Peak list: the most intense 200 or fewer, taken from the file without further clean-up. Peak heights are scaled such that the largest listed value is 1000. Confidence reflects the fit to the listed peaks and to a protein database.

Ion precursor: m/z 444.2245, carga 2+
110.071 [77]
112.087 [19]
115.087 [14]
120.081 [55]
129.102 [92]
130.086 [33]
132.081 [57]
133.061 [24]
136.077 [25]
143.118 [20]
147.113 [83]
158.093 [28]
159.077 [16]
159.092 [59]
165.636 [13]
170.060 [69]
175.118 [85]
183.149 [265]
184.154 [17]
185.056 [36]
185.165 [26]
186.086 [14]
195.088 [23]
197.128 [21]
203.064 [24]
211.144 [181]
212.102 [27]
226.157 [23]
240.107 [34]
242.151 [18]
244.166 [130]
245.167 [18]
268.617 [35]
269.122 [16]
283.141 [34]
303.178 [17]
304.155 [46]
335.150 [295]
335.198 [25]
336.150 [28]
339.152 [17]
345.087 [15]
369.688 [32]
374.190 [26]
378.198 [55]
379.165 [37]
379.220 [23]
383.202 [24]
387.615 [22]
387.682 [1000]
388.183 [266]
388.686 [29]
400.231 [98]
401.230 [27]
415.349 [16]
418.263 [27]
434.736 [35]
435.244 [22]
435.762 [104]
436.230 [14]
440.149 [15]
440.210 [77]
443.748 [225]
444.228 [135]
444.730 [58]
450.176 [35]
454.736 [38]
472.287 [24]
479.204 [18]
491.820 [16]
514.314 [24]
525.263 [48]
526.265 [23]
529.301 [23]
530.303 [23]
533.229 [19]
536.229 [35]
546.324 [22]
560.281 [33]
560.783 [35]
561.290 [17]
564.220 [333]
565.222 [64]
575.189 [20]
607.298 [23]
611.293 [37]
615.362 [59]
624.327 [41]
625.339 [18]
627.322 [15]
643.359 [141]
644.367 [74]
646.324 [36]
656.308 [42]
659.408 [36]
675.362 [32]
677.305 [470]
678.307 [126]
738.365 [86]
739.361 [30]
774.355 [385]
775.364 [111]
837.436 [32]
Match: LPLNDC[Carbamidomethyl]R
Reliability: 0.99
Could also be: none close
Theoretical neutral mass: 886.4331 Da | Explained intensity: 54% | Bonds covered: 6 of 6 | Source protein: Cofilin-2 (Cfl2, P45591) | Residues: 75-81 | Observed mass: 886.434 Da
Peaks accounted for: 112.087 imm(R-NH3), 158.093 y1-NH3, 175.118 y1, 183.149 a2, 184.154 a2 iso1, 211.144 b2, 335.150 y2, 336.150 y2 iso1, 339.152 y5^2+, 379.165 y6-NH3^2+, 387.682 y6^2+, 388.183 y6^2+ iso1, 388.686 y6^2+ iso2, 440.210 int(PLND), 450.176 y3, 564.220 y4, 565.222 y4 iso1, 677.305 y5, 678.307 y5 iso1, 774.355 y6, 775.364 y6 iso1

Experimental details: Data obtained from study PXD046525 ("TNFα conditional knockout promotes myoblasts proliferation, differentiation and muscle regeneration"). Sample species: Mus musculus. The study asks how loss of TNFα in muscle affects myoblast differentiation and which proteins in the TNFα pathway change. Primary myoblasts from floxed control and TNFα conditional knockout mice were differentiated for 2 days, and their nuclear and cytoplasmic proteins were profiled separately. Conditions of this sample: material: primary myoblasts; genotype: floxed control (Tnf flox); time: 2 days differentiation; extract: cytoplasmic protein fraction. Cleavage enzyme: trypsin. The mass spectrometer used was Orbitrap Exploris 480, with HCD as the fragmentation method.